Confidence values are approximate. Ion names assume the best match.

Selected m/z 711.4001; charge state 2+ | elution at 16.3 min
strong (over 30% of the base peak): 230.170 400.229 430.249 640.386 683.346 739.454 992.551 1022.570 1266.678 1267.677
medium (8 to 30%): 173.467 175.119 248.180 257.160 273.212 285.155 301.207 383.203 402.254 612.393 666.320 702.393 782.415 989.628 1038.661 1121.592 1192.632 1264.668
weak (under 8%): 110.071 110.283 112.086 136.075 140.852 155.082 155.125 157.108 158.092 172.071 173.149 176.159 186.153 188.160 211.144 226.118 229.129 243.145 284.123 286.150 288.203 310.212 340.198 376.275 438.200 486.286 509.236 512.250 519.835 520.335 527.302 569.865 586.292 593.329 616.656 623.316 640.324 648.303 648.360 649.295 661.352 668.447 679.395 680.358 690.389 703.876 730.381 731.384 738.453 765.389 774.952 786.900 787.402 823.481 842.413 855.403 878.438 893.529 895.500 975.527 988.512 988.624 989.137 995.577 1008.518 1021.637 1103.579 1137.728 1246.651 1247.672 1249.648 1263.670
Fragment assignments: 112.086 (immonium R-NH3); 155.082 (int PG); 157.108 (y1-H2O+); 158.092 (y1-NH3+); 175.119 (y1+); 211.144 (int PL); 226.118 (int PGA); 229.129 (y2-NH3+); 230.170 (tag ion); 273.212 (a1+); 284.123 (int PGE); 286.150 (y3-NH3+); 301.207 (b1+); 310.212 (int PLV); 383.203 (y4-NH3+); 400.229 (y4+); 402.254 (a2+); 430.249 (b2+); 438.200 (int PGEPG); 509.236 (int PGEPGA); 512.250 (y5-NH3+); 527.302 (b3+); 586.292 (y6+); 593.329 (int PLVPGE); 612.393 (a4+); 640.386 (b4+); 666.320 (y7-NH3+); 683.346 (y7+); 702.393 (precursor-H2O++); 739.454 (b5+); 765.389 (y8-NH3+); 782.415 (y8+); 893.529 (b7+); 895.500 (y9+); 975.527 (y10-NH3+); 992.551 (y10+); 1022.570 (b8+); 1103.579 (y11-H2O+); 1121.592 (y11+); 1247.672 (b11+)
Possible peptides: {"[TMT6plex]-AEPLVPGEPGAR": "very high, 99%"}
Modified residues: a TMT 6/10/11-plex tag on the N-terminus
Precursor mass error: -1.5 ppm
Intensity explained: 68%
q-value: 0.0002
Source protein: Probable dipeptidyl-aminopeptidase B (CTHT_0073090, G0SHR4)
Location: 275-286
Organism: Chaetomium thermophilum
Residues the ladder does not order: P9-A11

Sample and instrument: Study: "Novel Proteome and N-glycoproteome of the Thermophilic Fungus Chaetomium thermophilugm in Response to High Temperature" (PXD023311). Sample source (organism): Thermochaetoides thermophila. Sample details: strain: CGMCC 3.17990; material: mycelium; medium: CCM medium; time: 3 days growth; temperature: 30, 50 and 55 °C mixed in one TMT set; fraction: 9. Enzyme used for proteolysis: trypsin. Fragmentation was carried out by HCD, with Q Exactive Plus as the instrument.